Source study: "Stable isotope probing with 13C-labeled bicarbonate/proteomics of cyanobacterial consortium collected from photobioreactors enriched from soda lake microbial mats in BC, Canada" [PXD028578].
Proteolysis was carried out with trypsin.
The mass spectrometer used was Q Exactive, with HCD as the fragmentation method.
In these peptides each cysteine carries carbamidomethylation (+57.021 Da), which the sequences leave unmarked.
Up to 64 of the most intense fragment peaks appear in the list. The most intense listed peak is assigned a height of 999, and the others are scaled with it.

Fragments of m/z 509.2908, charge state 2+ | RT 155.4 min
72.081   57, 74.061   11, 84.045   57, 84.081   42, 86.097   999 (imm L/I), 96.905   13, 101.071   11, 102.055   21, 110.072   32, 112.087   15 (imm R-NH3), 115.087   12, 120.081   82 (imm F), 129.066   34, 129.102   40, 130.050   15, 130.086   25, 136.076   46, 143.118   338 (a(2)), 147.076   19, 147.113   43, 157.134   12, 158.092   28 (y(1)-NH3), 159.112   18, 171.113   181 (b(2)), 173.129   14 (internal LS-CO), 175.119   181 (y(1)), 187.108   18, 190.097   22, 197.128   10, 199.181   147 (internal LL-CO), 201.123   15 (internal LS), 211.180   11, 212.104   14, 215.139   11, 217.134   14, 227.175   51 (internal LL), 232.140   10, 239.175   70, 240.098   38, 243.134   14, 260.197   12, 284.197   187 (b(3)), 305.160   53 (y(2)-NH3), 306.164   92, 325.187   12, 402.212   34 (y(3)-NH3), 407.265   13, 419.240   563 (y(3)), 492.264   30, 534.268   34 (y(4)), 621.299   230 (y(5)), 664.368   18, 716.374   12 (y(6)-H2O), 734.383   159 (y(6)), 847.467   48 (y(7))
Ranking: {"GLLLSDPFR": "99%"}
Elemental formula: C47H76N12O13 | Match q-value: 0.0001 | Observed mass: 1016.567 Da